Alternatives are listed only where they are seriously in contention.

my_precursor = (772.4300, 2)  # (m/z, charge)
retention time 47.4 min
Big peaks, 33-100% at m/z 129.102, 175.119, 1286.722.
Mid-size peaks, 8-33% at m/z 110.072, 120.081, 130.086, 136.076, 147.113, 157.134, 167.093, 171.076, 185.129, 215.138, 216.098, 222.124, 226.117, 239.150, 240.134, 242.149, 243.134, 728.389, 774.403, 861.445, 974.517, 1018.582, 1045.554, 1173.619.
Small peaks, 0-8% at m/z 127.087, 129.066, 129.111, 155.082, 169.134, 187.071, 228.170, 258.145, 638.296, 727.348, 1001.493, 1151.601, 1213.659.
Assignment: KQLQALSSELAQAR as its M+1 isotope
Match confidence: 80%
Not ruled out: KQ(+0.98)LQALSSELAQAR [10%]
Either deamidation, or the instrument picked a heavier isotope.
From protein: Radixin (RDX, P35241); Position in protein: 526-539; Organism: Homo sapiens
Peak identities (top candidate): y1 175.119; b2-H2O 239.150; b2-NH3 240.134; y7 774.403; y8 861.445; y9 974.517; y10 1045.554; y11 1173.619; y12 1286.722

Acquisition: Sample organism: Homo sapiens. Experimental condition: material: lymph node metastasis tissue; clinical group: metastatic melanoma; extract: tryptic peptides, SCX fractionated; method: nano-LC C18, Q Exactive top10 DDA; fraction: SCX fraction 100 mM KCl. The enzyme used for digestion was trypsin. MS2 fragmentation method: HCD.